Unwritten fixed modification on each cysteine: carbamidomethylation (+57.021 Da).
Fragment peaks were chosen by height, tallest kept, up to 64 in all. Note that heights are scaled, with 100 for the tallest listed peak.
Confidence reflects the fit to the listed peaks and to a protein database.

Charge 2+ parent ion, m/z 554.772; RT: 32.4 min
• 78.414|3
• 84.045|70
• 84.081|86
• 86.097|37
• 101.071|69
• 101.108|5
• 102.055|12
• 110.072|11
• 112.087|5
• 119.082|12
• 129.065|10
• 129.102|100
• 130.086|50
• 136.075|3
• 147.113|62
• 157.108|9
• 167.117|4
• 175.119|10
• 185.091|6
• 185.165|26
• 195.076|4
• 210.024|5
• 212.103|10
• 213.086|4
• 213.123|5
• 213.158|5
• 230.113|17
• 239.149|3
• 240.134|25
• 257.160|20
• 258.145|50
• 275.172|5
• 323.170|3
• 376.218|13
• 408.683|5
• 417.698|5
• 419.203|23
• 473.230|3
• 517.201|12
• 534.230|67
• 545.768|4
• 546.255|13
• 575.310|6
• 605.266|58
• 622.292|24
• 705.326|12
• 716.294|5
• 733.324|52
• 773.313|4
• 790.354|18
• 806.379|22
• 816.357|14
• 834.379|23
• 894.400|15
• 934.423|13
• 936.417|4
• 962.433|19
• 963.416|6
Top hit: RFDDAQTQK (confidence 99%)
PTMs: none; Molecular formula: C46H73N15O17; Explained intensity: 77%; Bond coverage: 6 of 8; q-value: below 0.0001; Neutral mass: 1107.529 Da; Residues the ladder does not order: R1-D3
Labelled peaks: 147.113 (y1); 275.172 (y2); 376.218 (y3); 575.310 (y5); 419.203 (b3); 534.230 (b4); 605.266 (b5); 733.324 (b6); 834.379 (b7); 962.433 (b8); 129.102 (y1-H2O); 130.086 (y1-NH3); 257.160 (y2-H2O); 258.145 (y2-NH3); 934.423 (y8-H2O); 517.201 (b4-NH3); 716.294 (b6-NH3); 816.357 (b7-H2O); 408.683 (b7-H2O^2); 705.326 (a6); 806.379 (a7); 545.768 (prec-H2O^2); 546.255 (prec-NH3^2); 212.103 (internal-QT-H2O); 230.113 (internal-QT); 84.045 (Q-NH3 immonium); 84.081 (K-NH3 immonium); 101.071 (Q immonium); 101.108 (K immonium); 112.087 (R-NH3 immonium)

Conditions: The specimen is from Glycine max. Conditions of this sample: material: leaf; setting: growth chamber, vermiculite; time: 28 days after planting. For digestion, trypsin was used. Measurements were performed with Q Exactive HF as the instrument.